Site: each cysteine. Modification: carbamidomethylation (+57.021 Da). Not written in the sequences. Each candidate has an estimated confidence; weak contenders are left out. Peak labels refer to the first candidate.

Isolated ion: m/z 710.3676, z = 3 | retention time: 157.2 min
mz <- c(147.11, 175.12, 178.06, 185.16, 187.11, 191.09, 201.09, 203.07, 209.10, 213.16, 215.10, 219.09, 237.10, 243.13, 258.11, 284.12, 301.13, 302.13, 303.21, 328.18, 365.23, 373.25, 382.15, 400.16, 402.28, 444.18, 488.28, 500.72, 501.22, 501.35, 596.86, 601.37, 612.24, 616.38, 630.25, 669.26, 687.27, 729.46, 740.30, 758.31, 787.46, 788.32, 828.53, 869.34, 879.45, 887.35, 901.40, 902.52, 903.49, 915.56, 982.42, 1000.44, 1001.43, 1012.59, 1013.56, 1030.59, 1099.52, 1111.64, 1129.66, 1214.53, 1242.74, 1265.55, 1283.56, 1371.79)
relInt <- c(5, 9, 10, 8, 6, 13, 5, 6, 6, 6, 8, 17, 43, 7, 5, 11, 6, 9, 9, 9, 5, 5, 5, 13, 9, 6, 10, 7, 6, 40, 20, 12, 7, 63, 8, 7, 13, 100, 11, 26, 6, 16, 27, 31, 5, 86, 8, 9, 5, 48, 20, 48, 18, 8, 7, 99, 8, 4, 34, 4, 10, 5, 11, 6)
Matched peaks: 147.11 y1; 185.16 int(LV-CO); 187.11 int(SV); 201.09 int(AE); 203.07 int(DS); 209.10 a2; 213.16 int(LV); 215.10 int(VD); 219.09 b2-H2O; 237.10 b2; 243.13 int(EL); 258.11 int(EGA); 284.12 int(VDS-H2O); 301.13 int(HY); 302.13 int(VDS); 303.21 y2; 328.18 int(LVD); 365.23 y6^2; 382.15 b3-H2O; 400.16 b3; 402.28 y3; 444.18 b8^2; 500.72 b9^2; 501.35 y4; 612.24 b5-H2O; 616.38 y5; 630.25 b5; 669.26 b6-H2O; 687.27 b6; 729.46 y6; 740.30 b7-H2O; 758.31 b7; 828.53 y7; 869.34 b8-H2O; 887.35 b8; 915.56 y8; 982.42 b9-H2O; 1000.44 b9; 1012.59 y9-H2O; 1013.56 y9-NH3; 1030.59 y9; 1111.64 y10-H2O; 1129.66 y10; 1214.53 b11; 1242.74 y11; 1283.56 b12-H2O; 1371.79 y12
Candidate: [Acetyl]-GHYTEGAELVDSVLDVVRK (85%)
Modified residues: acetylation on the N-terminus; Elemental formula: C93H149N25O32; Bond coverage: 16 of 18; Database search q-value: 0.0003

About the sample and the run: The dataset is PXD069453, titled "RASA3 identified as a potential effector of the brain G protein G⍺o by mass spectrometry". The sample was prepared from Mus musculus. The sample: material: whole brain lysate immunoprecipitate; treatment: anti-Gαo IP, GDP; dose: 100 µM nucleotide; extract: gel plug in-gel tryptic digest. The digest was prepared with trypsin. MS/MS on Q Exactive Plus, fragmentation by HCD.